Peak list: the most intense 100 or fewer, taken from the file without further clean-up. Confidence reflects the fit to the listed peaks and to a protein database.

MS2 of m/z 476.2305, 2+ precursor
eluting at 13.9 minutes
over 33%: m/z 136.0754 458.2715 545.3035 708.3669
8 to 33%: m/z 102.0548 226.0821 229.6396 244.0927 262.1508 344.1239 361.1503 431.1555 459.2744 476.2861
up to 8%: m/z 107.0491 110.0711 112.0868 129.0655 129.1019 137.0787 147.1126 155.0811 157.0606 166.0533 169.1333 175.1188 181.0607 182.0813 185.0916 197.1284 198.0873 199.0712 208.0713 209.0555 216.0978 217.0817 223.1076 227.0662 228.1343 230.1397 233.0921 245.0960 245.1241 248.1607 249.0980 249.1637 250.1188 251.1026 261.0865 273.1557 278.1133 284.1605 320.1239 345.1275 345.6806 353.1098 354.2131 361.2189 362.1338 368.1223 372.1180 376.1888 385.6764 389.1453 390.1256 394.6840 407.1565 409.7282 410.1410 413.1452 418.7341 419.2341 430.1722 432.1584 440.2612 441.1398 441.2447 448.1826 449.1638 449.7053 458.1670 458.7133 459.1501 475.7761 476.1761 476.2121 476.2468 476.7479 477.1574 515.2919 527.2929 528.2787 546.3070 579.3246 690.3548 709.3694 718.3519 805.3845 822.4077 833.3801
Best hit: ENYSPVSR (almost certain, 99%)
Matched intensity: 73%; Bond coverage: 7 of 7; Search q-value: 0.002; Protein match: Cytochrome b-c1 complex subunit 2, mitochondrial (UQCRC2, P22695); Observed mass: 950.446 Da; Residues the ladder does not order: none
Matched peaks: 102.0548 [a1], 112.0868 [imm. R-NH3], 136.0754 [imm. Y], 137.0787 [imm. Y iso1], 169.1333 [internal-PV-CO], 175.1188 [y1], 185.0916 [internal-SP], 197.1284 [internal-PV], 216.0978 [a2], 223.1076 [internal-YS-CO], 226.0821 [b2-H2O], 227.0662 [b2-NH3], 229.6396 [y4++], 230.1397 [y4++ iso1], 233.0921 [internal-YS-H2O], 244.0927 [b2], 245.0960 [b2 iso1], 245.1241 [y2-NH3], 250.1188 [internal-NY-CO], 251.1026 [internal-YS], 262.1508 [y2], 273.1557 [y5++], 278.1133 [internal-NY], 284.1605 [internal-SPV], 345.6806 [y6-H2O++], 361.2189 [y3], 389.1453 [b3-H2O], 390.1256 [b3-NH3], 407.1565 [b3], 440.2612 [y4-H2O], 441.2447 [y4-NH3], 458.2715 [y4], 459.2744 [y4 iso1], 527.2929 [y5-H2O], 528.2787 [y5-NH3], 545.3035 [y5], 546.3070 [y5 iso1], 690.3548 [y6-H2O], 708.3669 [y6], 709.3694 [y6 iso1], 805.3845 [y7-NH3], 822.4077 [y7]

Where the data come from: In terms of species, the sample is from Homo sapiens. W6/32 immunoprecipitation of MHC class I from CHAPS lysates, TFA elution, split onto C18 Sep-Pak with 5/20/35/50% ACN or sequential elution, C18 desalting; nanoLC (EASY-nLC 1200, C18-AQ, 44 min) on Orbitrap Exploris 480 / Q Exactive, DDA. The sample: strain: LP-1; material: cell line MHC class I immunopeptides; extract: sequential acetonitrile elution (mix). The peptides under study were measured in the absence of a protease digestion step. The fragmentation method was HCD.